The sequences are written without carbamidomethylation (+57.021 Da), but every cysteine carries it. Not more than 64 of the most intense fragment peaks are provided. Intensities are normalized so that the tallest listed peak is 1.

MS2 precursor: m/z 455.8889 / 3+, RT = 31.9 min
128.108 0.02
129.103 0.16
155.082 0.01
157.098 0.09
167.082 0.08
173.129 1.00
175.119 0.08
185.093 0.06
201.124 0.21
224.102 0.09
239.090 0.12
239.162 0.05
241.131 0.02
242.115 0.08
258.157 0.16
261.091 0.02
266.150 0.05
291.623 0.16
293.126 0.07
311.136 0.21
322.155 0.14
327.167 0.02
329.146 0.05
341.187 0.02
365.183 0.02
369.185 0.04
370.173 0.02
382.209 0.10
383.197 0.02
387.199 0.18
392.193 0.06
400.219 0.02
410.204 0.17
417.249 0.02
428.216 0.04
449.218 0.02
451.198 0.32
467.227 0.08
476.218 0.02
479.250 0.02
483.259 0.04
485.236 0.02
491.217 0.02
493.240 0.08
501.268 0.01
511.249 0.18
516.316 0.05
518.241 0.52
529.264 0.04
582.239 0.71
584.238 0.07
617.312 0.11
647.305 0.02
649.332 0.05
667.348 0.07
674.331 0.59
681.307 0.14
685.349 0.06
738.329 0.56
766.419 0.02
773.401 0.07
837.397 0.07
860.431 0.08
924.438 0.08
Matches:
  SISGPSVGVMEM(ox)R (confidence 99%)
PTMs: oxidation on M12; Molecular formula: C55H96N16O20S2; Precursor mass error: +1.5 ppm; Bond coverage: 10 of 12; Protein's organism: Homo sapiens; Measured neutral mass: 1364.645 Da; Order not fixed by the main ion series: S1-I2, S3-G4
Fragment ions: y1 at 175.119 | y2 at 322.155 | y3 at 451.198 | y4 at 582.239 | y4²⁺ at 291.623 | y5 at 681.307 | y6 at 738.329 | y7 at 837.397 | y8 at 924.438 | y9²⁺ at 511.249 | b2 at 201.124 | b6 at 529.264 | b8 at 685.349 | y2-CH4SO at 258.157 | y3-CH4SO at 387.199 | y4-CH4SO at 518.241 | y5-CH4SO at 617.312 | y6-CH4SO at 674.331 | y7-CH4SO at 773.401 | y8-CH4SO at 860.431 | b4-H2O at 327.167 | b8-H2O at 667.348 | b9-H2O at 766.419 | a2 at 173.129 | a6 at 501.268 | int(VG-CO) at 129.103 | int(GP) at 155.082 | int(VG) at 157.098 | int(PS-H2O) at 167.082 | int(PS) at 185.093 | int(SGP-H2O) at 224.102 | int(SGP) at 242.115 | int(ME) at 261.091 | int(SGPS) at 329.146

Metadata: Material from Homo sapiens was analysed. The peptides result from digestion with trypsin. Peptide fragmentation: HCD.